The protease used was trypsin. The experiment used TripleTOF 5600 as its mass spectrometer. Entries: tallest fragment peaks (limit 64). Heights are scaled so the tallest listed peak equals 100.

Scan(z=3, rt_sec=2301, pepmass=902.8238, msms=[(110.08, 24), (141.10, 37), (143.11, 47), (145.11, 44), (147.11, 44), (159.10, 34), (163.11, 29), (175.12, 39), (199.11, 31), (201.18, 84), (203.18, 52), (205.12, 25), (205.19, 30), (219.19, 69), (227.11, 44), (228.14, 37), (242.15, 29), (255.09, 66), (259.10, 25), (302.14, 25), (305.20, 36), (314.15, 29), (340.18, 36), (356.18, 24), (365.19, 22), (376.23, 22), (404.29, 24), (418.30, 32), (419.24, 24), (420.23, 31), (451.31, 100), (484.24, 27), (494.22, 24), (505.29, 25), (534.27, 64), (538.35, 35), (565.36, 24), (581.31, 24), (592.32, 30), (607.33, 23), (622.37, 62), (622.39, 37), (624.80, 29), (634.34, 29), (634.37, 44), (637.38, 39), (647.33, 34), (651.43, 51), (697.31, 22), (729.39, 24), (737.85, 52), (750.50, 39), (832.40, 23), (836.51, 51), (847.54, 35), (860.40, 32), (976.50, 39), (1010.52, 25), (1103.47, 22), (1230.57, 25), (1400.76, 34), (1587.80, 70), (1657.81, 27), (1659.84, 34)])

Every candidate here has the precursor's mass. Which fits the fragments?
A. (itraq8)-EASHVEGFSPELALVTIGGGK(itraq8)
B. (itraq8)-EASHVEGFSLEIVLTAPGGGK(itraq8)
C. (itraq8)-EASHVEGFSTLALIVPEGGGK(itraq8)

A, i.e. (itraq8)-EASHVEGFSPELALVTIGGGK(itraq8).

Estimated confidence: firm, 99%
What each peak is:
b4-H2O++ 356.18
b4++ 365.19
y1 451.31
b2 505.29
y3 565.36
b3 592.32
y4 622.39
b9++ 624.80
b4 729.39
b11++ 737.85
y6 836.51
b9-H2O 1230.57
b12 1587.80